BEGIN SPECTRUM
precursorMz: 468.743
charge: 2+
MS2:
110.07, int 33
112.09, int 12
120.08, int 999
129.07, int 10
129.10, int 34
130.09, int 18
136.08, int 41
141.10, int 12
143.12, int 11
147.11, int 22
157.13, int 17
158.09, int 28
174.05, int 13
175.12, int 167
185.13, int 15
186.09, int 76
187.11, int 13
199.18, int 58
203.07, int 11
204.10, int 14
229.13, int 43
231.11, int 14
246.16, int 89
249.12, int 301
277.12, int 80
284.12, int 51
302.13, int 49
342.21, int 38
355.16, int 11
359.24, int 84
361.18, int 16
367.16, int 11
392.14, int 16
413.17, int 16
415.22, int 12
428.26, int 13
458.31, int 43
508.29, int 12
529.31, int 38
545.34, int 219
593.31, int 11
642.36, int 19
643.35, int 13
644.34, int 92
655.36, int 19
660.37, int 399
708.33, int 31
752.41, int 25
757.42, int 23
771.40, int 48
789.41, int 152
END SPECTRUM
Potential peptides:
1. FEDSVIAR [confident, 99%]
Formula: C41H65N11O14 | Calculated mass: 935.4712 Da | Explained intensity: 81% | Organism: Spodoptera frugiperda | Observed mass: 935.471 Da
Marked peaks: 112.09 (immonium R-NH3) | 120.08 (immonium F) | 157.13 (IA-CO internal) | 158.09 (y1-NH3) | 175.12 (y1) | 185.13 (IA internal) | 187.11 (SV internal) | 203.07 (DS internal) | 229.13 (y2-NH3) | 246.16 (y2) | 249.12 (a2) | 277.12 (b2) | 284.12 (DSV-H2O internal) | 302.13 (DSV internal) | 342.21 (y3-NH3) | 359.24 (y3) | 392.14 (b3) | 415.22 (DSVI internal) | 458.31 (y4) | 545.34 (y5) | 642.36 (y6-H2O) | 643.35 (y6-NH3) | 660.37 (y6) | 771.40 (y7-H2O) | 789.41 (y7)

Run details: The study's record names Spodoptera frugiperda and Trichoplusia ni. The sample: strain: Sf21; material: cells; extract: tryptic peptides, high pH reversed-phase prefractionated; method: MaxQuant Andromeda peak list, HCD FTMS. The proteins had been digested by trypsin. Note that fragments of known charge are reported as if singly charged.